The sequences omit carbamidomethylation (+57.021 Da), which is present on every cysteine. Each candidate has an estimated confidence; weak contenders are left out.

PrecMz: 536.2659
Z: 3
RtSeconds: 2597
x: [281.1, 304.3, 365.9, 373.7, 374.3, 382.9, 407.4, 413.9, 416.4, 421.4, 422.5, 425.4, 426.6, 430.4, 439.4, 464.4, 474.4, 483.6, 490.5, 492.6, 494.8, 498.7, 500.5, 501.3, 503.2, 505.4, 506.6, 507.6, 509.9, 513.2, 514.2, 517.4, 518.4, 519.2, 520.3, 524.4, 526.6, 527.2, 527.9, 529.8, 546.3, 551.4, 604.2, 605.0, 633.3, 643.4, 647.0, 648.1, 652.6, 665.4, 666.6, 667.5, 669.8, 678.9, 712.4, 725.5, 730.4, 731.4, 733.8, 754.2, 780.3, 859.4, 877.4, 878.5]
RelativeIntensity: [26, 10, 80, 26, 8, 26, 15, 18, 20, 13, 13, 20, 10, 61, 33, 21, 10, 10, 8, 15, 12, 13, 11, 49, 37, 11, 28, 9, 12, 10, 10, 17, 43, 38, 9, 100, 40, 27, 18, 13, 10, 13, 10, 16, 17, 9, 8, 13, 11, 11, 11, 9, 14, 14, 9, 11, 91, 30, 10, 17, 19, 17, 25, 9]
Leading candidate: (+42.01)-AHTTHSSLPSIEER, 0.90
Modifications: acetylation on the N-terminus | Monoisotopic mass: 1605.7747 Da | Explained intensity: 31% | Measured neutral mass: 1605.776 Da
Interpreted peaks: y2 at 304.3 | y6^2 at 365.9 | b7^2 at 382.9 | b8-18^2 at 430.4 | b8^2 at 439.4 | y4 at 546.3 | y5 at 633.3 | b12^2 at 652.6 | y12^2 at 678.9 | y6 at 730.4 | y6 iso1 at 731.4 | b8 at 877.4 | b8 iso1 at 878.5

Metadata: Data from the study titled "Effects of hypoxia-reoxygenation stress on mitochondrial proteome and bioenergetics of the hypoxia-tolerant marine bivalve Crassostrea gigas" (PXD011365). In terms of species, the sample is from Magallana gigas. The sample: material: gill mitochondria; extract: phosphoprotein-enriched mitochondrial proteins. The proteins underwent trypsin digestion. The peptide ions were fragmented by CID. The fragment scans are low resolution (about ±0.5 m/z).